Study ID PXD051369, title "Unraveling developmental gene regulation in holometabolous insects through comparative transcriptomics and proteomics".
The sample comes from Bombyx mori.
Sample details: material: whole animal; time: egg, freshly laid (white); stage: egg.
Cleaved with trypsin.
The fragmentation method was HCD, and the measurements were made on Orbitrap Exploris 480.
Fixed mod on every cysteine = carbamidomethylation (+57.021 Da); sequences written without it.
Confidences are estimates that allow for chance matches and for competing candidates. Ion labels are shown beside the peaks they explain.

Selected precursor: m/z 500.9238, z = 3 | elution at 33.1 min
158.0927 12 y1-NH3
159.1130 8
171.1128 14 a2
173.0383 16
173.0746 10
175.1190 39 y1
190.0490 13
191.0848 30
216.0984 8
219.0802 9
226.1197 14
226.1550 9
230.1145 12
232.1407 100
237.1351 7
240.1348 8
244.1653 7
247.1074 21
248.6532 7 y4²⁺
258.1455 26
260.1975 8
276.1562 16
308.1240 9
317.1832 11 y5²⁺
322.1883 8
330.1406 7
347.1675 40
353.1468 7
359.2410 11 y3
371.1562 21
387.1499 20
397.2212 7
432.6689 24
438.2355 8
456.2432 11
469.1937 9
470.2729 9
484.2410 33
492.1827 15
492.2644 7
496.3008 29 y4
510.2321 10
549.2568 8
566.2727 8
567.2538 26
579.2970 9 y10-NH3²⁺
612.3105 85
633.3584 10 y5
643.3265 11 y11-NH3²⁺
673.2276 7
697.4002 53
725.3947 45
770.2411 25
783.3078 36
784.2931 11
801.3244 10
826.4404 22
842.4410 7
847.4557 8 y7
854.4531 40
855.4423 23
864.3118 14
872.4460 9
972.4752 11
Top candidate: TPQQAQDVHHALR
How sure: tentative, 50%
Could also be: something unlisted (tentative, 50%)